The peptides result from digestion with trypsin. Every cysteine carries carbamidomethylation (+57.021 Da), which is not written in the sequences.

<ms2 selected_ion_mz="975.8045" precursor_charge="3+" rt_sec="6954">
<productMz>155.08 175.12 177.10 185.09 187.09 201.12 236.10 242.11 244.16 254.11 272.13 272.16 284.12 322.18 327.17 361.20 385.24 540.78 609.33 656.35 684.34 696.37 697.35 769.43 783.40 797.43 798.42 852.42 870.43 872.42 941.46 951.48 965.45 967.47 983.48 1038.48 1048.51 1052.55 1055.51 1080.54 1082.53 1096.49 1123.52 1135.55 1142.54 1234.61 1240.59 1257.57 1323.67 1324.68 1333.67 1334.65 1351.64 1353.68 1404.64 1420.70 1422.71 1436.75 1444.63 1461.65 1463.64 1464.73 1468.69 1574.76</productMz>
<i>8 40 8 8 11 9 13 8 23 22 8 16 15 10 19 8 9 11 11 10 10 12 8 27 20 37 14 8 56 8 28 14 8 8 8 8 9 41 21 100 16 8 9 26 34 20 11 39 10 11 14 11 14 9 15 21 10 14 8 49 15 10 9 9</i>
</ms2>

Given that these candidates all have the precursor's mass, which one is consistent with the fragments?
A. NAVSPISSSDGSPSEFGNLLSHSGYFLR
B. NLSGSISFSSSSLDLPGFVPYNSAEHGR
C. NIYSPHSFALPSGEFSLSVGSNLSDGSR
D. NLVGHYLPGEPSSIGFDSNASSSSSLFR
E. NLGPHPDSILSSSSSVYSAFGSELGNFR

D; NLVGHYLPGEPSSIGFDSNASSSSSLFR.

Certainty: very strong, 99%
Fragment matches: 175.12 (y1 +R), 322.18 (y2 +F), 609.33 (y5 +SSL), 696.37 (y6 +S), 783.40 (y7 +S), 870.43 (y8 +S), 941.46 (y9 +A), 1055.51 (y10 +N), 1142.54 (y11 +S), 1257.57 (y12 +D), 1404.64 (y13 +F), 1461.65 (y14 +G), 1574.76 (y15 +I), 684.34 (b6), 797.43 (b7 +L), 1080.54 (b10 +PGE), 540.78 (b10 2+), 1464.73 (b14), 852.42 (y8-H2O), 1038.48 (y10-NH3), 1444.63 (y14-NH3), 1333.67 (b13-H2O), 1334.65 (b13-NH3), 656.35 (a6), 769.43 (a7), 1052.55 (a10), 1436.75 (a14), 155.08 (int(PG)), 185.09 (int(PS)), 201.12 (int(SI)), 284.12 (int(PGE))